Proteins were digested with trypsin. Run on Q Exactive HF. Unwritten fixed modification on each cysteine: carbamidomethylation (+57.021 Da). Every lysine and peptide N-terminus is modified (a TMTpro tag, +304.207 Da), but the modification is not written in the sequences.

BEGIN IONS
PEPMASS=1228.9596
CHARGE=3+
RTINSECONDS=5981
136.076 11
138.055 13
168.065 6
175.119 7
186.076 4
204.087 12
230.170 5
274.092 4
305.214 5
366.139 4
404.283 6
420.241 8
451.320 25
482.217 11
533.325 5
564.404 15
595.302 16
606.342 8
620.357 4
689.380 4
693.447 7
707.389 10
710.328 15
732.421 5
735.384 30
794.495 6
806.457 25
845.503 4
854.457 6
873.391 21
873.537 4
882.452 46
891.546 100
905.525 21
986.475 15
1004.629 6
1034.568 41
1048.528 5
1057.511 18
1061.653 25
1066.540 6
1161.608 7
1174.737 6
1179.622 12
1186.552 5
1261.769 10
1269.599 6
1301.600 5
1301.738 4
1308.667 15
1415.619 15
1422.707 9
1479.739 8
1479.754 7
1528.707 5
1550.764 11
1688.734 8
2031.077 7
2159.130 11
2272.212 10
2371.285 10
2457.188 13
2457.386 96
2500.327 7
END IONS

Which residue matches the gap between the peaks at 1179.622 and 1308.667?
They sit 129.045 apart, and that matches glutamate (E) (residue mass 129.043).

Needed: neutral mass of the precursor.
It is 3683.857 Da, since (m/z − 1.00728) × 3 gives that value.

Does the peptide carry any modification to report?
No reportable modification.

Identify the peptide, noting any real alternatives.
DLSDFPSLENGAGTNDEDELSLGLPTELK
Probability: 0.99

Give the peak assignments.
305.214 whole tag, 420.241 b1, 451.320 y1, 533.325 b2, 564.404 y2, 620.357 b3, 693.447 y3, 707.389 a4, 735.384 b4, 794.495 y4, 854.457 a5, 873.537 y5-H2O, 882.452 b5, 891.546 y5, 1004.629 y6, 1048.528 b7-H2O, 1061.653 y7, 1066.540 b7, 1161.608 b8-H2O, 1174.737 y8, 1179.622 b8, 1261.769 y9, 1308.667 b9, 1422.707 b10, 1479.739 b11, 1550.764 b12

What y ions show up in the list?
y1, y2, y3, y4, y5, y6, y7, y8 and y9.